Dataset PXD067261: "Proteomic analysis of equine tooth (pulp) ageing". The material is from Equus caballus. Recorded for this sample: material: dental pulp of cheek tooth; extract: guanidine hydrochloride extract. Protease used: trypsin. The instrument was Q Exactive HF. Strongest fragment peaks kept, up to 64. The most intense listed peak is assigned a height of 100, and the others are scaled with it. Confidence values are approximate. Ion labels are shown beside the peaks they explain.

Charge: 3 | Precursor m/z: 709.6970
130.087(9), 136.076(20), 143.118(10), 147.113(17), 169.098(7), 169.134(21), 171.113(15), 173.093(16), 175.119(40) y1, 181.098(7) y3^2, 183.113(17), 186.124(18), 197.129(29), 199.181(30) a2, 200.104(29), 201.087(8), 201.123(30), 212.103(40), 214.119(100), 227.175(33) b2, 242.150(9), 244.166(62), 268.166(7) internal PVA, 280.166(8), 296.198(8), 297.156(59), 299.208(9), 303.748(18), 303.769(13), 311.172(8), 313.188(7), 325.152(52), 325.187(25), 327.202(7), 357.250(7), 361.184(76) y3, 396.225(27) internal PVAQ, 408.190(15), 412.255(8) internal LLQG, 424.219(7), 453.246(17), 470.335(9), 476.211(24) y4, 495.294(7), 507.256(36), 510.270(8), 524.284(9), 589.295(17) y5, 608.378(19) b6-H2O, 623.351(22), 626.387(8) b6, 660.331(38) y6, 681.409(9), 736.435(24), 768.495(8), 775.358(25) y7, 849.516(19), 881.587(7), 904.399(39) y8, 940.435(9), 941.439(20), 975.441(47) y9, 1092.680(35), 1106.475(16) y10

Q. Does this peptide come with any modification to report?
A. No modification to report.

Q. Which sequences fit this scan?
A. ILLQGTPVAQMAEDAIDGER
Estimated probability: 99%

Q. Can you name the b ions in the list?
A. b2 and b6.

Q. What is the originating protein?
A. Complement C3 (C3, A0A9L0RG95), residues 1053 to 1072.

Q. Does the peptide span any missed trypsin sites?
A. No missed sites.

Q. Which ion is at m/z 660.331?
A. m/z: 660.331 | Ion: y6 | Description: the last 6 residues (AIDGER), charge 1+